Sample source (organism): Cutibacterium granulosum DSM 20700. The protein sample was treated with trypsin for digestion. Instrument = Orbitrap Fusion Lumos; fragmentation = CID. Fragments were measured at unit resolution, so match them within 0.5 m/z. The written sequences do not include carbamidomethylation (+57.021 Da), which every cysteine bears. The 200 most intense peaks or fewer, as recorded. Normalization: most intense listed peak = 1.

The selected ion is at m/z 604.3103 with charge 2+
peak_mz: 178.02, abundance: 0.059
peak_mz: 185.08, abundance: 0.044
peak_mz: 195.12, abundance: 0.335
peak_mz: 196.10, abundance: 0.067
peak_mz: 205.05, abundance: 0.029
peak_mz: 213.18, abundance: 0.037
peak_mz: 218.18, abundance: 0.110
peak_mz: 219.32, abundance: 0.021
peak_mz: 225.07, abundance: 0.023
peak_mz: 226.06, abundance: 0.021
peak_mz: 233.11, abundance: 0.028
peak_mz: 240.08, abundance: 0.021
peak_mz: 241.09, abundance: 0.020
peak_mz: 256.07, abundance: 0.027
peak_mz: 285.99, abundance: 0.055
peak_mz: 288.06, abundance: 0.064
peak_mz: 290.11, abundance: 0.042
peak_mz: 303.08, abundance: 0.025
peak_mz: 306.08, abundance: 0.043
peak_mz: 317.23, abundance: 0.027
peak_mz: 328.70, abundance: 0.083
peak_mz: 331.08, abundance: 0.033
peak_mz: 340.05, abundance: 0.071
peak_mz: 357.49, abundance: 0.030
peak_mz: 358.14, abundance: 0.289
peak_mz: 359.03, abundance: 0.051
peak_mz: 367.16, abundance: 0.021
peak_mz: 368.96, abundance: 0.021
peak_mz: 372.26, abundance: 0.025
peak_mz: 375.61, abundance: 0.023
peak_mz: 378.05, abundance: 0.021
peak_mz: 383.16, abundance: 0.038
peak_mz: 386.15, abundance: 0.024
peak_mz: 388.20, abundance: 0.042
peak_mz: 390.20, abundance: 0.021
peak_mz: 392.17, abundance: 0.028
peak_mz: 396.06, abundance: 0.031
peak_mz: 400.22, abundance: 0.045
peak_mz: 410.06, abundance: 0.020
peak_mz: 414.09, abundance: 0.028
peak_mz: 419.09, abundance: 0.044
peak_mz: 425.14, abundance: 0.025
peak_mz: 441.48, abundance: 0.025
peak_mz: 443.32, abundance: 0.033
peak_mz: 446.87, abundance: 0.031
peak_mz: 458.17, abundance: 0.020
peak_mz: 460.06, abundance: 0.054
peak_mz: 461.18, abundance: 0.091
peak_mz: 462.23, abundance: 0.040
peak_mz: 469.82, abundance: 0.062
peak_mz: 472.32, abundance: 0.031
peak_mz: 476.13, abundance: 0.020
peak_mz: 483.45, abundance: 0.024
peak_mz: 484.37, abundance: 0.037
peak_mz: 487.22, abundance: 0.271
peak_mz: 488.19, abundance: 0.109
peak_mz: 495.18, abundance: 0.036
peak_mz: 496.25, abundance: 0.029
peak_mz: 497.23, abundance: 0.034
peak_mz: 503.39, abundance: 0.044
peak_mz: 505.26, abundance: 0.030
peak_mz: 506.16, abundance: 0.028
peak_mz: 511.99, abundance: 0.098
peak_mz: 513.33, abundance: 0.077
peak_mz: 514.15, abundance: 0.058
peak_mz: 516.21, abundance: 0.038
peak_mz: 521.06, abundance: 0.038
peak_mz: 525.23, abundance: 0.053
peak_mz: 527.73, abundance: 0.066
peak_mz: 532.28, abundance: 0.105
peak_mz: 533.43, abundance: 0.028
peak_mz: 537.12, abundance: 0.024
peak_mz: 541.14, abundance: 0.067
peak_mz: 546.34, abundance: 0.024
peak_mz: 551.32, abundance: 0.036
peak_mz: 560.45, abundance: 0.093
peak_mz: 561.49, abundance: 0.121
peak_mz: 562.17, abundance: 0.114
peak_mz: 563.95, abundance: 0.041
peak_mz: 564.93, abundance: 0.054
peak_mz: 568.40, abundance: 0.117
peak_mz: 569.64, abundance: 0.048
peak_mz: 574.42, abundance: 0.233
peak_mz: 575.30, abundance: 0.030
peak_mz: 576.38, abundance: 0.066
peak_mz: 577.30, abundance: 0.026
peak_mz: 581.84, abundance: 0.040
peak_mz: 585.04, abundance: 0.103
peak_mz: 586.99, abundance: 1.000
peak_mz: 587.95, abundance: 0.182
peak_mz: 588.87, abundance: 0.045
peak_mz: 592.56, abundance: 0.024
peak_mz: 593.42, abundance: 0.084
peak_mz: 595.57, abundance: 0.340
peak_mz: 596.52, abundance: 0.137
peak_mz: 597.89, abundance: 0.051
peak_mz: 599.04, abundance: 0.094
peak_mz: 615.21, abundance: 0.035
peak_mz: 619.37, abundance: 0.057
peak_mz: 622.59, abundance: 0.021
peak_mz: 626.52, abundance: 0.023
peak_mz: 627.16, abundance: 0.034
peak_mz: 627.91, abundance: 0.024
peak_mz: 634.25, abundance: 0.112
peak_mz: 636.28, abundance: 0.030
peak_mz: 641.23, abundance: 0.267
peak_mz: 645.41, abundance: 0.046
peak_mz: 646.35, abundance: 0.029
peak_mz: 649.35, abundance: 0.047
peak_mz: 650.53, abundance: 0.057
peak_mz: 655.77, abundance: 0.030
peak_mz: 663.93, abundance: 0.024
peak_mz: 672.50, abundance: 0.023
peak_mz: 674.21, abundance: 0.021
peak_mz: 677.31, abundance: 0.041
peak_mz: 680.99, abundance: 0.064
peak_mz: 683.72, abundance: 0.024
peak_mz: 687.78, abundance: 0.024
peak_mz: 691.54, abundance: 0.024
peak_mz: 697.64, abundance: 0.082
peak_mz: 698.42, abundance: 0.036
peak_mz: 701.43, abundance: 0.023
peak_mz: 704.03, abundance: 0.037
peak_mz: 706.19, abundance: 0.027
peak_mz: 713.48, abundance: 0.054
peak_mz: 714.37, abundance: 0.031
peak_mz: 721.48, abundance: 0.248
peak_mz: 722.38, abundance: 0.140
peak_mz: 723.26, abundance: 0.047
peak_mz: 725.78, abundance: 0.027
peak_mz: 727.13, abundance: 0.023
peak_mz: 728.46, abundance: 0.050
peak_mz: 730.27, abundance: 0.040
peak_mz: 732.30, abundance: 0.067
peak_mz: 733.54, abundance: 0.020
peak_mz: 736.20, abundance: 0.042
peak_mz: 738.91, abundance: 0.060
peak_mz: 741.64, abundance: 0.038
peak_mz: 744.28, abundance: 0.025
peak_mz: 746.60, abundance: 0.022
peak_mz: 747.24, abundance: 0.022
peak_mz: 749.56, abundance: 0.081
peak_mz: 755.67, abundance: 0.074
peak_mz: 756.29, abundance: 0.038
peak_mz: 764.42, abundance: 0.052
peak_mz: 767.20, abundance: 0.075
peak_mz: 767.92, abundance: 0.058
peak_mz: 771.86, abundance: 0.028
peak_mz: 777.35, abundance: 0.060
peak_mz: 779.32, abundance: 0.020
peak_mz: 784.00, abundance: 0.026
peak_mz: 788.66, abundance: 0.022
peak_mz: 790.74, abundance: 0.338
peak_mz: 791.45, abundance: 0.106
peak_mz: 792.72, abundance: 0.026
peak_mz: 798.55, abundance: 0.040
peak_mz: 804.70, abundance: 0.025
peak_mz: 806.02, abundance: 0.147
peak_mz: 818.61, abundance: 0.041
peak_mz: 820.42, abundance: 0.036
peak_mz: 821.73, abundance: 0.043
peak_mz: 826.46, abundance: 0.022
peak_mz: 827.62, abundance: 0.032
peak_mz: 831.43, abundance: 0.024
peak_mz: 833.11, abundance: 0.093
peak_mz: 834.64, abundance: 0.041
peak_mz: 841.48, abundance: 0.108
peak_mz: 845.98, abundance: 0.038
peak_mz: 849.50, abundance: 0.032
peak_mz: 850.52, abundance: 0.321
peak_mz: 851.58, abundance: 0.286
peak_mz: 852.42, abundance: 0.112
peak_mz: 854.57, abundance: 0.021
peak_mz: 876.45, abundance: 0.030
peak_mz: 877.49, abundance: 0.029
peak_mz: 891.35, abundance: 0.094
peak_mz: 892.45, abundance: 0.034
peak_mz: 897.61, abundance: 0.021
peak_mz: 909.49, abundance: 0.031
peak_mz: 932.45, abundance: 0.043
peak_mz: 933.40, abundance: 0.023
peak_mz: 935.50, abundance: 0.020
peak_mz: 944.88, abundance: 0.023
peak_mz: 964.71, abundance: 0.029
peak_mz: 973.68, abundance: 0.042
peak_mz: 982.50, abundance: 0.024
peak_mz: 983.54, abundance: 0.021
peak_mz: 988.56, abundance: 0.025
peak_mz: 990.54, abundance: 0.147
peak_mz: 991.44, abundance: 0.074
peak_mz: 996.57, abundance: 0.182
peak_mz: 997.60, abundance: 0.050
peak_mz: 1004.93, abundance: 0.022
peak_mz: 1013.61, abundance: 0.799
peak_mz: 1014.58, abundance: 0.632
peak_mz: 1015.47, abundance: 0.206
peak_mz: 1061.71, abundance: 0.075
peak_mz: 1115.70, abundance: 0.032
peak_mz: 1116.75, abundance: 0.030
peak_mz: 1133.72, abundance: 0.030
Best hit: GHYEFSVAVAK
Confidence in the match: 99%
Modifications: none
Molecular formula: C56H82N14O16
Calculated mass: 1206.6033 Da
Error: +2.3 ppm
Bond coverage: 7 of 10
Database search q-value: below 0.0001
Source protein: Oxidoreductase (L860_02650, A0A9X5LVD9)
Residues: 897-907
Observed mass: 1206.606 Da
Peaks accounted for: {"1013.61": "y9", "1014.58": "y9 iso1", "595.57": "prec-H2O 2+", "195.12": "b2", "850.52": "y8", "358.14": "b3", "487.22": "b4", "721.48": "y7", "574.42": "y6", "996.57": "y9-NH3", "990.54": "b9", "722.38": "y7 iso1", "634.25": "b5", "218.18": "y2", "488.19": "b4 iso1", "891.35": "b8", "991.44": "b9 iso1", "359.03": "b3 iso1", "997.60": "y9-NH3 iso1", "388.20": "y4", "820.42": "b7", "892.45": "b8 iso1", "575.30": "y6 iso1", "317.23": "y3"}